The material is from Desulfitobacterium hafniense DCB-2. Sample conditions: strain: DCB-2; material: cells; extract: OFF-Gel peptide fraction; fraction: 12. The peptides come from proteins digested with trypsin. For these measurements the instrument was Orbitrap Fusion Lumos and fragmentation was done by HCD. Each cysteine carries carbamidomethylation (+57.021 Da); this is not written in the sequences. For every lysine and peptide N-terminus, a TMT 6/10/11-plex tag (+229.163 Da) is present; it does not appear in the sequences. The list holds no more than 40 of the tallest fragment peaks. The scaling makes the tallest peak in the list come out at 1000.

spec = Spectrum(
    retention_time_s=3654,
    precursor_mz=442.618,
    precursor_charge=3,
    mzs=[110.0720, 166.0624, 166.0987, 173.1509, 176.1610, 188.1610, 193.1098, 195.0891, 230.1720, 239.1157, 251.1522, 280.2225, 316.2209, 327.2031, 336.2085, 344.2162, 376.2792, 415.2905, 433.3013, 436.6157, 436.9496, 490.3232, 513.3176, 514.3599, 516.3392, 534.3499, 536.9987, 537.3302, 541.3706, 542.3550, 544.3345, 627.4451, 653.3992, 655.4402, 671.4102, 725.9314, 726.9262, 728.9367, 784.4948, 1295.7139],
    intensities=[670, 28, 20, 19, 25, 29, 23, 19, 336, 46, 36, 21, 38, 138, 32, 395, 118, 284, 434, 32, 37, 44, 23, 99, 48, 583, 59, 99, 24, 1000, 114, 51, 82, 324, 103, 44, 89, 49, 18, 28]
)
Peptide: NVVIHTGK
Confidence in the match: firm
Matched intensity: 87%; From protein: Ferredoxin (Dhaf_3403, B8FPI9); Location: 117-124; Observed mass: 1324.832 Da; Order not shown by the fragments: none
Matched peaks:
- immonium H, 110.0720
- whole tag, 230.1720
- HT internal, 239.1157
- IH internal, 251.1522
- a1, 316.2209
- y4-18(2+), 327.2031
- y4(2+), 336.2085
- b1, 344.2162
- y1, 376.2792
- a2, 415.2905
- y2, 433.3013
- prec-18(3+), 436.6157
- prec-18(3+) isotope, 436.9496
- a3, 514.3599
- y3-18, 516.3392
- y3, 534.3499
- b3, 542.3550
- a4, 627.4451
- y4-18, 653.3992
- b4, 655.4402
- y4, 671.4102
- y5, 784.4948